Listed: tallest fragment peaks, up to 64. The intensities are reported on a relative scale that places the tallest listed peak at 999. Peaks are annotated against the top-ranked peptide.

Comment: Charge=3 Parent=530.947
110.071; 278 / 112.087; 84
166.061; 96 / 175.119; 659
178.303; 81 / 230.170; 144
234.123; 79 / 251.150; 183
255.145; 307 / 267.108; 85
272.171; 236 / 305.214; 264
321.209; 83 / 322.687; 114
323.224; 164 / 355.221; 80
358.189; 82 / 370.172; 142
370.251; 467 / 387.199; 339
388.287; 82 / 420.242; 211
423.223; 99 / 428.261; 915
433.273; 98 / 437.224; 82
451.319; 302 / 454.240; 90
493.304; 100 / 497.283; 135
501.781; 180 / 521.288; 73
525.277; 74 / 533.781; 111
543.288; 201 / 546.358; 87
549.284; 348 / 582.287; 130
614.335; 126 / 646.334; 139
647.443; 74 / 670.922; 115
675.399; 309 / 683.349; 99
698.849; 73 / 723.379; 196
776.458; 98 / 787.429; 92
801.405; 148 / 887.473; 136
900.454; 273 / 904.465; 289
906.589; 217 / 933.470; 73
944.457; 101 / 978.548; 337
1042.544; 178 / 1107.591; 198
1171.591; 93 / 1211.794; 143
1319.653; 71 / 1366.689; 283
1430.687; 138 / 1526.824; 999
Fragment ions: 175.119 -> y1, 272.171 -> y2, 428.261 -> y4, 543.288 -> y5, 1042.544 -> y9, 1171.591 -> y10, 420.242 -> b1, 549.284 -> b2, 582.287 -> b7²⁺, 1319.653 -> b9, 255.145 -> y2-NH3, 723.379 -> y7-CH4SO, 978.548 -> y9-CH4SO, 1107.591 -> y10-CH4SO, 787.429 -> b4-NH3, 521.288 -> a2, 112.087 -> immonium R-NH3, 305.214 -> cleaved tag
Leading candidate: [+304.2071]-DEVRPM[+15.9949]DGVPR (confident, 99%)
Matched intensity: 37%
Source protein: Hormone-sensitive lipase (Lipe, P54310)
Protein positions: 626-636
Species: Mus musculus
Neutral mass: 1589.819 Da

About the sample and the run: Organism: Mus musculus. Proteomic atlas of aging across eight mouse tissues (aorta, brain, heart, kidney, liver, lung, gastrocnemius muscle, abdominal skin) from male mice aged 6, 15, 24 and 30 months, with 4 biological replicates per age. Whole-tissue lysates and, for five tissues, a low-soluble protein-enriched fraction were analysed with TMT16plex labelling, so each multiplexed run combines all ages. Conditions of this sample: strain: C57BL/6J; genotype: wild type; mixed in run: ages 6, 15, 24 and 30 months. Proteins were cut into peptides with trypsin. The spectra were recorded on Orbitrap Fusion Lumos.